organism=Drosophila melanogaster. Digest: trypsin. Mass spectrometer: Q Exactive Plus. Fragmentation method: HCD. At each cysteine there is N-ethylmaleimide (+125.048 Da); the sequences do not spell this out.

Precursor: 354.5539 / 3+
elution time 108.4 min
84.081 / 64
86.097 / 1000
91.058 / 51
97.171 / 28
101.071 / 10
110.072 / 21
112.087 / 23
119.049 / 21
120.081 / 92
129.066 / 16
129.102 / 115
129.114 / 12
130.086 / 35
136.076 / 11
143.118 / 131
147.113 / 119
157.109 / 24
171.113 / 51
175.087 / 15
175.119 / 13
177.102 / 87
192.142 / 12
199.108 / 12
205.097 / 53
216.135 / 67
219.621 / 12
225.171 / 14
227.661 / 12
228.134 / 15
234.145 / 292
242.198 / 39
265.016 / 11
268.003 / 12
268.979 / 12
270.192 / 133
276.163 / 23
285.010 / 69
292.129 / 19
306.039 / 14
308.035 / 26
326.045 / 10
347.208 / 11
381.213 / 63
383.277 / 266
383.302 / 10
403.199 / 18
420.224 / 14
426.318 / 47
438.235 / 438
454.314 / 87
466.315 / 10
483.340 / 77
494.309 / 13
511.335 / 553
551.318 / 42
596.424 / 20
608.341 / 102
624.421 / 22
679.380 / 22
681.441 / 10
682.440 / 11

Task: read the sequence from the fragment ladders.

Neutral mass 1060.640 Da (precursor m/z 354.5539, 3+).

y series (read from the C-terminus; start 19.018, water plus a proton):
y1 147.113: +128.095 = K
y2 234.145: +87.032 = S
y3 381.213: +147.068 = F
y4 438.235: +57.022 = G
y5 551.318: +113.083 = L/I
y6 608.341: +57.023 = G
y7 679.380: +71.039 = A
Whole peptide (MH+) minus the last y ion: 382.27 = an unread stretch

b-ion series, N-terminus onward, starting at 1.007 (a proton):
b2 270.192: +269.185 = a gap consistent with L/I + R
b3 383.277: +113.085 = L/I
b4 454.314: +71.037 = A
b5 511.335: +57.021 = G
b6 624.421: +113.086 = L/I
b7 681.441: +57.020 = G
Mass difference, last b ion to MH+ minus H2O: 362.20 = an unread stretch

That gives [269.185 Da]LAGLGFSK; these steps do not settle the rest. Read L as L or I.

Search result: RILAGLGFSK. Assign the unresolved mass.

The gap of 269.185 is RI, calculated 269.185.
Calculated mass 1060.639 Da; observed 1060.640 Da.

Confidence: 0.99
Labelled peaks:
immonium K-NH3 84.081
immonium L/I 86.097
int AG-CO 101.071
immonium R-NH3 112.087
immonium F 120.081
int AG 129.066
y1-H2O 129.102
a1 129.114
y1-NH3 130.086
int GL-CO 143.118
y1 147.113
int GL 171.113
int GF-CO 177.102
b3^2 192.142
int GF 205.097
y2-H2O 216.135
y4^2 219.621
b4^2 227.661
int GLG 228.134
y2 234.145
a2 242.198
b2 270.192
y5^2 276.163
int GFS 292.129
y3 381.213
b3 383.277
y4-H2O 420.224
a4 426.318
y4 438.235
b4 454.314
a5 483.340
b5-NH3 494.309
b5 511.335
y5 551.318
a6 596.424
y6 608.341
b6 624.421
y7 679.380
b7 681.441